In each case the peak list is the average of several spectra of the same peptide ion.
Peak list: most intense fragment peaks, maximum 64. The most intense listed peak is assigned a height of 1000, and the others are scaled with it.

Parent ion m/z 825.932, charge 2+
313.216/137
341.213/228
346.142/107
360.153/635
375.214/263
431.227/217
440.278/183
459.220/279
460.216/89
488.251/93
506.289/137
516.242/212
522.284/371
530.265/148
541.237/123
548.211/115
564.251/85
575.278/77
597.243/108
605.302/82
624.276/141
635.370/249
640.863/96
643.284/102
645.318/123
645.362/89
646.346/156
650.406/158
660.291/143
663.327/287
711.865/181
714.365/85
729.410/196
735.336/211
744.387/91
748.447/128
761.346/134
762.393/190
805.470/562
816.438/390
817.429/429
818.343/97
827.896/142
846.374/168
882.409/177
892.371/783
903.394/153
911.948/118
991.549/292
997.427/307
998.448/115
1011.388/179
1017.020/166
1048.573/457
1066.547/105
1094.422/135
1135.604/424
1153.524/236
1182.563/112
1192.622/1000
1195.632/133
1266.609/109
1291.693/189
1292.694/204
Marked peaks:
y3+: 375.214
y4+: 522.284
y5+: 635.370
y6+: 748.447
y7+: 805.470
y8+: 991.549
y9+: 1048.573
y10+: 1135.604
y11+: 1192.622
y12+: 1291.693
y12++: 646.346
y13++: 711.865
b3+: 360.153
b4+: 459.220
b5+: 516.242
b7+: 660.291
b8+: 846.374
b9+: 903.394
b10-H2O+: 998.448
a4+: 431.227
a5+: 488.251
int DMV: 346.142
b4+ isotope: 460.216
y12+ isotope: 1292.694
Likeliest peptide: LDMVGSGWGILFVEK (99%)
Mods: none | Molecular formula: C77H119N17O21S | Cleavages seen: 11 of 14 | Residues whose order the peaks leave open: L1-D2, V13-K15

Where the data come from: Derived from Zea mays. How were the ions fragmented? By CID.